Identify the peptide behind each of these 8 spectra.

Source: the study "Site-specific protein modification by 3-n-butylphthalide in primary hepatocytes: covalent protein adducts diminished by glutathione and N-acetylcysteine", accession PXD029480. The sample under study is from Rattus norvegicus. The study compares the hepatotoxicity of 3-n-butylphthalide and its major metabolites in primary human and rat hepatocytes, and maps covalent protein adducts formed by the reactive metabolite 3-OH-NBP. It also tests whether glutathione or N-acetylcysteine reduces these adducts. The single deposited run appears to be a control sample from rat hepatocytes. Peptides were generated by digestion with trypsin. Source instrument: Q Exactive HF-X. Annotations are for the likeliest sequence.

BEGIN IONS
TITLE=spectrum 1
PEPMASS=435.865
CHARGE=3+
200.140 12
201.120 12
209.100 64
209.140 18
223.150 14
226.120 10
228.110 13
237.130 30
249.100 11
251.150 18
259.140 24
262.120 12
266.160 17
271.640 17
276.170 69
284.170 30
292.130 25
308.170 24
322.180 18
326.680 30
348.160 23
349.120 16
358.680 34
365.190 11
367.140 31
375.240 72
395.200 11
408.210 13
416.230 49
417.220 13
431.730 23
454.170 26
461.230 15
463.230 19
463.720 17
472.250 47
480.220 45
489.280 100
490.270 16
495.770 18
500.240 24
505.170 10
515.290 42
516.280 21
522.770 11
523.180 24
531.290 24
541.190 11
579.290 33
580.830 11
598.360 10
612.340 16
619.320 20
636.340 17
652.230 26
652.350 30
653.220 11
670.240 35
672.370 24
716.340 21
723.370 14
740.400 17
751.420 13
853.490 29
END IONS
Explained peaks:
y2 +TR: 276.170
y3 +V: 375.240
y4 +N: 489.280
y5 +F: 636.340
b3 +DNH: 367.140
b4 +S: 454.170
b5 +S: 541.190
b6 +E: 670.240
y2-NH3: 259.140
y4-NH3: 472.250
y5-NH3: 619.320
y8-H2O++: 461.230
b3-H2O: 349.120
b5-H2O: 523.180
b6-H2O: 652.230
b6-NH3: 653.220
Sequence: DNHSSEFNVTR
Est. probability: 0.99
Also possible: none close

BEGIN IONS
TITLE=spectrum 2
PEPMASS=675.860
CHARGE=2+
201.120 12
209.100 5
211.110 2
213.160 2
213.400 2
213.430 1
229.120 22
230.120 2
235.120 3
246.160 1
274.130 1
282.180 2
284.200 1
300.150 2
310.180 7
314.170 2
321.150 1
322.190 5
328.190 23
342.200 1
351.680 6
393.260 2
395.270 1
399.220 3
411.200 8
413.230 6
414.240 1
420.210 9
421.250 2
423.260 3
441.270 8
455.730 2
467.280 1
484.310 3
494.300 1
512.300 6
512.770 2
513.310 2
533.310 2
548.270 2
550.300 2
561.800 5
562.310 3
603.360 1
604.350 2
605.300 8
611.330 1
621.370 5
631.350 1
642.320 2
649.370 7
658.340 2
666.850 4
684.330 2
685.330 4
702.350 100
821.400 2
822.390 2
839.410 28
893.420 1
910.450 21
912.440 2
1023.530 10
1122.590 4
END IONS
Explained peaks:
y2 +AR: 246.160
y6: 548.270
y7 +G: 605.300
y8 +P: 702.350
y8++: 351.680
y9 +H: 839.410
y9++: 420.210
y10 +A: 910.450
y10++: 455.730
y11 +L: 1023.530
y12 +V: 1122.590
y12++: 561.800
y13++ +V: 611.330
b2 +EV: 229.120
b3 +V: 328.190
b4 +L: 441.270
b5 +A: 512.300
b6 +H: 649.370
y8-H2O: 684.330
y8-NH3: 685.330
y9-H2O: 821.400
y9-NH3: 822.390
y9-H2O++: 411.200
y10-NH3: 893.420
b2-H2O: 211.110
b3-H2O: 310.180
b4-H2O: 423.260
b5-H2O: 494.300
b6-H2O: 631.350
a2: 201.120
a5: 484.310
a6: 621.370
parent-H2O++: 666.850
internal VL: 213.160
internal HP: 235.120
Sequence: EVVLAHPGGGSTAR
Est. probability: 0.99
Also possible: none close

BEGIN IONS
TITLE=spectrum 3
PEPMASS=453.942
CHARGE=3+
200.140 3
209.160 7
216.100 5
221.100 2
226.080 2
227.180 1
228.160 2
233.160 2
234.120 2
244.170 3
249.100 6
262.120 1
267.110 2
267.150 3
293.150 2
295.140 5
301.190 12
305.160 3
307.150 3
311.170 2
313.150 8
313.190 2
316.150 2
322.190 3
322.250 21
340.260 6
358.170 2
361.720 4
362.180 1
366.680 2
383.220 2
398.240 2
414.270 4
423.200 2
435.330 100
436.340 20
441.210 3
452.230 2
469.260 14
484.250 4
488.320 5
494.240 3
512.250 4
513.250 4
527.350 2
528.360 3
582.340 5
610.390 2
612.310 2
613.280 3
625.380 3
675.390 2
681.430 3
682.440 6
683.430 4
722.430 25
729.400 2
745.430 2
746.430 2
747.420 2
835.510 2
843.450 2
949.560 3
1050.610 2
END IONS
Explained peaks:
y4: 488.320
y5 +H: 625.380
y5++: 313.190
y6 +P: 722.430
y6++: 361.720
y7 +L: 835.510
y8 +N: 949.560
y9 +T: 1050.610
Sequence: LVPTNLPHLVTR
Est. probability: 0.90
Also possible: none close

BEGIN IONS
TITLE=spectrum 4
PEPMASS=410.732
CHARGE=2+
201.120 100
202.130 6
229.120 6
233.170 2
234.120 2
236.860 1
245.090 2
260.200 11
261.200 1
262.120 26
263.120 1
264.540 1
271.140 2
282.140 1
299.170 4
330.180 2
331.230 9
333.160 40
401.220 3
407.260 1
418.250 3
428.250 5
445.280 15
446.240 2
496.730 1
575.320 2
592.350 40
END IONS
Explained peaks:
y2 +LK: 260.200
y4 +NA: 445.280
y5 +F: 592.350
b2 +DL: 229.120
y4-NH3: 428.250
y5-NH3: 575.320
internal FN: 262.120
internal FNA: 333.160
internal LFNA: 446.240
Sequence: DLFNALK
Est. probability: 0.95
Also possible: none close

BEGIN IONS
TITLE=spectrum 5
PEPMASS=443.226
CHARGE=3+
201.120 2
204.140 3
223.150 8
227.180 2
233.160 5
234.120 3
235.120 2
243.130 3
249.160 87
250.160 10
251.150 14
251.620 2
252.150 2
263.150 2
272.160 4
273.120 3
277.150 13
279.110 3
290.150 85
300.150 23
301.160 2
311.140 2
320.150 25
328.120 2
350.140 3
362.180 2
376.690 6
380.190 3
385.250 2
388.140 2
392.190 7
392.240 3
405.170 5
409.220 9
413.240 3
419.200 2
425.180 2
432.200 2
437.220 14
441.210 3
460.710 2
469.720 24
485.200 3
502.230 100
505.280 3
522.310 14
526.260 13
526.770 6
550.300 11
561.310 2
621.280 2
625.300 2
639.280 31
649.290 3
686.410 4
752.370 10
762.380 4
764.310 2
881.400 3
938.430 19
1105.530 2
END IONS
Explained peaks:
y2 +DR: 290.150
y3 +D: 405.170
y4 +P: 502.230
y4++: 251.620
y5 +H: 639.280
y5++: 320.150
y6 +L: 752.370
y6++: 376.690
y7 +E: 881.400
y7++: 441.210
y8 +G: 938.430
y8++: 469.720
y9++ +I: 526.260
b2 +YI: 277.150
y2-NH3: 273.120
y3-NH3: 388.140
y4-NH3: 485.200
y5-H2O: 621.280
y5-H2O++: 311.140
y7-H2O++: 432.200
y8-H2O++: 460.710
a2: 249.160
parent-H2O+++: 437.220
internal HP: 235.120
internal LH: 251.150
internal ELH-H2O: 362.180
internal ELH: 380.190
internal IIGE: 413.240
Sequence: YIIGELHPDDR
Est. probability: 0.99
Also possible: none close

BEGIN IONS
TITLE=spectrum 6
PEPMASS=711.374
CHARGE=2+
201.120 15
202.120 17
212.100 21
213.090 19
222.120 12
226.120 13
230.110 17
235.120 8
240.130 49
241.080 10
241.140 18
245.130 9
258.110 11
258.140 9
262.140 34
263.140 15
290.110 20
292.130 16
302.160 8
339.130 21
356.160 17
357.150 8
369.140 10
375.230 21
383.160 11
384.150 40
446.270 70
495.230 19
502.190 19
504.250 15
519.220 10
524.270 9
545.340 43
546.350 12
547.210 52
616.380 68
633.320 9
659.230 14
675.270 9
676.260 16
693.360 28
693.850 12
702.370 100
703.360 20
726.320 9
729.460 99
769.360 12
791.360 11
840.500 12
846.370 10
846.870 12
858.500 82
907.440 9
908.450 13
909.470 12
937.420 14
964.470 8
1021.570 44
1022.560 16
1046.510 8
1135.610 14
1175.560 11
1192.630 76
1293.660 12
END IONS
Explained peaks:
y3 +LSR: 375.230
y4 +A: 446.270
y5 +V: 545.340
y6 +A: 616.380
y7 +L: 729.460
y8 +E: 858.500
y9 +Y: 1021.570
y10 +N: 1135.610
y11 +G: 1192.630
y12 +T: 1293.660
b2 +QT: 230.110
y8-H2O: 840.500
b2-H2O: 212.100
b2-NH3: 213.090
b4-H2O: 383.160
b4-NH3: 384.150
b5-NH3: 547.210
b6-H2O: 675.270
b6-NH3: 676.260
a2: 202.120
parent-H2O++: 702.370
Sequence: QTGNYELAVALSR
Est. probability: 0.99
Also possible: none close

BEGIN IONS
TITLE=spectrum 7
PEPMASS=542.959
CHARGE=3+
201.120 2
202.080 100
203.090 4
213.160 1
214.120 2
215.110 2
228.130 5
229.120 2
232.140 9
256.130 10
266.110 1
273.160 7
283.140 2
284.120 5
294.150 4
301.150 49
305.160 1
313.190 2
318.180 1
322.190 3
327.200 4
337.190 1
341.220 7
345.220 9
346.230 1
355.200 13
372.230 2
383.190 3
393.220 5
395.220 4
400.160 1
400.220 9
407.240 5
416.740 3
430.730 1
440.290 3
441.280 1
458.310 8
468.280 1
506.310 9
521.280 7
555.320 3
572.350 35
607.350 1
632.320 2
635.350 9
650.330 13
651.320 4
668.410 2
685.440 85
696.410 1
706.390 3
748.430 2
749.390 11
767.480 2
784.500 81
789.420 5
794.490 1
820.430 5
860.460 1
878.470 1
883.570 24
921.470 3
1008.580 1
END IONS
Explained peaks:
y2 +FR: 322.190
y3 +A: 393.220
y4 +Q: 521.280
y5 +E: 650.330
y6 +V: 749.390
y7 +A: 820.430
y8 +T: 921.470
b4: 407.240
b5 +V: 506.310
b6 +E: 635.350
b6++: 318.180
b7 +A: 706.390
b9 +TA: 878.470
y2-NH3: 305.160
y5-H2O: 632.320
b8-H2O: 789.420
b8-H2O++: 395.220
b9-H2O: 860.460
b9-H2O++: 430.730
Sequence: HGVLVEATAVEQAFR
Est. probability: 0.90
Also possible: none close

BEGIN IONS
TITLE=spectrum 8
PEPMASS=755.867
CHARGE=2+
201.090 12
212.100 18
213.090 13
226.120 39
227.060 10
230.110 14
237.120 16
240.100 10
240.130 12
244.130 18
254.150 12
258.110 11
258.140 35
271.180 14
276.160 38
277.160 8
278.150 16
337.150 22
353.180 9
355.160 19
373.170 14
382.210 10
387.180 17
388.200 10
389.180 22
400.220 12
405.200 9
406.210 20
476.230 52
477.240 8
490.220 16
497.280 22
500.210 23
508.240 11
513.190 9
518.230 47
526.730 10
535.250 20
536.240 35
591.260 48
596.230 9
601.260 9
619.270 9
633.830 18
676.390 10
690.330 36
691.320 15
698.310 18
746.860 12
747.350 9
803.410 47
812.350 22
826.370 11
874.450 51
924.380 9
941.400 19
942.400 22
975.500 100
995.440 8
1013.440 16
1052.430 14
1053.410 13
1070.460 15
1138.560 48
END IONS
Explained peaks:
y2 +EK: 276.160
y3 +E: 405.200
y4 +A: 476.230
y5 +D: 591.260
y6 +V: 690.330
y7 +L: 803.410
y8 +A: 874.450
y9 +T: 975.500
y10 +Y: 1138.560
y11++ +K: 633.830
b3 +EDK: 373.170
b4 +Y: 536.240
y2-H2O: 258.140
y3-H2O: 387.180
y6-NH3++: 337.150
b3-H2O: 355.160
b4-H2O: 518.230
b5-H2O: 619.270
a4: 508.240
parent-H2O++: 746.860
parent-NH3++: 747.350
internal DK: 244.130
Sequence: EDKYTALVDAEEK
Est. probability: 0.99
Also possible: none close